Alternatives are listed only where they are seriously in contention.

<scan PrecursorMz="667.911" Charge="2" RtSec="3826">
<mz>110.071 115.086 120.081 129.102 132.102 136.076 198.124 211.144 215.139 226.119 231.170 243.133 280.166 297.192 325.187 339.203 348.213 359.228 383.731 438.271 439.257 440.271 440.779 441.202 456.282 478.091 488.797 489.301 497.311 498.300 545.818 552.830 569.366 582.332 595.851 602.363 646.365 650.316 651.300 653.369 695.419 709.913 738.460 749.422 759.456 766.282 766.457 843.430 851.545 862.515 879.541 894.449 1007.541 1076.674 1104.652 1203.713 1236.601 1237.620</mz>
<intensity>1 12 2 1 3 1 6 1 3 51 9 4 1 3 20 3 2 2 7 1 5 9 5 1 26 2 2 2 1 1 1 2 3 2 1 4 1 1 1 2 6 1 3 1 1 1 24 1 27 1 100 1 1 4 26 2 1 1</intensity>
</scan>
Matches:
1. RPLSQLALPQVL (very high)
Modifications: none | Calculated mass: 1333.8082 Da | Bond coverage: 7 of 11 | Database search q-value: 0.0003 | Organism: Homo sapiens | Precursor neutral mass: 1333.807 Da | Cleavage: one end was not made by the enzyme
Annotated peaks:
y1+ 132.102
internal PQ-CO 198.124
internal PL 211.144
internal PQ 226.119
y2+ 231.170
internal PQV 325.187
internal LPQ 339.203
b6++ 348.213
y3+ 359.228
b7++ 383.731
y4-H2O+ 438.271
y4-NH3+ 439.257
b8++ 440.271
y4+ 456.282
b9++ 488.797
b9++ isotope 489.301
b10++ 552.830
y5+ 569.366
b5+ 582.332
b11++ 602.363
b6+ 695.419
a7+ 738.460
b7-NH3+ 749.422
b7+ 766.457
a8+ 851.545
b8-NH3+ 862.515
b8+ 879.541
b10+ 1104.652
b11+ 1203.713

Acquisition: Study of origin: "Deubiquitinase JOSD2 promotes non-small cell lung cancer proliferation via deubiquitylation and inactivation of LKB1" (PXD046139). Biological source: Homo sapiens. Protease for the digest: trypsin. Fragmentation: HCD; instrument: Q Exactive Plus.